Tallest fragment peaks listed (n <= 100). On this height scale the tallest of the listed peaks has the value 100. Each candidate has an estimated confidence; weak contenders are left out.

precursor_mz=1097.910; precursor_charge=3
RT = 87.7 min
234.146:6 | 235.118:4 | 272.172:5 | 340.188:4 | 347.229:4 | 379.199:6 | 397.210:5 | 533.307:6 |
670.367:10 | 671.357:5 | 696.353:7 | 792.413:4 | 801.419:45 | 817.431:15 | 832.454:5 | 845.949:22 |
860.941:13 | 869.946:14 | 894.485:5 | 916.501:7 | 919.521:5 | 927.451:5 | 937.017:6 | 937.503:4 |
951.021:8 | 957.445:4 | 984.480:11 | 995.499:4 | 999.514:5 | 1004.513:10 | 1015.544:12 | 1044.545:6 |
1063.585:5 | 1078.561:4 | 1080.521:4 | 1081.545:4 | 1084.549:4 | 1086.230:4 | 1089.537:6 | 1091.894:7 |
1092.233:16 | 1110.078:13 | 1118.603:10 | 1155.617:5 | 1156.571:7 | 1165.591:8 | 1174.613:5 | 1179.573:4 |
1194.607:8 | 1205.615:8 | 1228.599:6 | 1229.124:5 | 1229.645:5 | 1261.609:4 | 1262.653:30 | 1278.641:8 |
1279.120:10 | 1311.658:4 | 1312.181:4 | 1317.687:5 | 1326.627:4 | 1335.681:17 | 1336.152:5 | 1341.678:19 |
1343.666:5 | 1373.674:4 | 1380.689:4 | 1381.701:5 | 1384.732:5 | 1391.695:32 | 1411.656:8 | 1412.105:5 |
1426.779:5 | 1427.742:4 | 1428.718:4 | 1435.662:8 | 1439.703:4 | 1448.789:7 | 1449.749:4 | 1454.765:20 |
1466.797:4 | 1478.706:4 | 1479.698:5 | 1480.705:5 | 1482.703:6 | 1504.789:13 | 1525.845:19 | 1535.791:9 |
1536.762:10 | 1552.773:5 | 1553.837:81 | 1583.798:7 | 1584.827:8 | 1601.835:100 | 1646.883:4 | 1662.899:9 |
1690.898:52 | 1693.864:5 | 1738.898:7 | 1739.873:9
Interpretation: LN[Ammonia-loss]SVQSSERPLFLVHPIEGSTTVFHSLASR [0.70]
Fragment assignments:
* 235.118 = HP internal
* 340.188 = PIE internal
* 379.199 = b(4)-H2O
* 397.210 = b(4)
* 533.307 = y(5)
* 670.367 = y(6)
* 671.357 = b(12)^2
* 696.353 = y(13)^2
* 792.413 = y(15)-H2O^2
* 801.419 = y(15)^2
* 817.431 = y(7)
* 845.949 = b(15)^2
* 860.941 = y(16)-H2O^2
* 869.946 = y(16)^2
* 894.485 = b(16)^2
* 916.501 = y(8)
* 951.021 = b(17)^2
* 984.480 = b(9)
* 1015.544 = b(18)^2
* 1078.561 = b(20)-H2O^2
* 1081.545 = b(10)
* 1091.894 = prec-H2O^3
* 1092.233 = prec-NH3^3
* 1118.603 = y(10)
* 1194.607 = b(11)
* 1205.615 = y(11)
* 1229.645 = b(23)-NH3^2
* 1262.653 = y(12)
* 1341.678 = b(12)
* 1373.674 = y(13)-H2O
* 1391.695 = y(13)
* 1426.779 = a(13)
* 1454.765 = b(13)
* 1504.789 = y(14)
* 1525.845 = a(14)
* 1553.837 = b(14)
* 1584.827 = y(15)-NH3
* 1601.835 = y(15)
* 1662.899 = a(15)
* 1690.898 = b(15)
* 1738.898 = y(16)

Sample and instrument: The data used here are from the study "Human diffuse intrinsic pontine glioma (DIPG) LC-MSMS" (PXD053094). Species of origin: Homo sapiens. Experimental condition: material: anti-Flag immunoprecipitate from whole-cell lysate; extract: Flag affinity pull-down, SDS-PAGE gel bands. Protease used: trypsin. The fragmentation method was HCD, and the measurements were made on Q Exactive HF.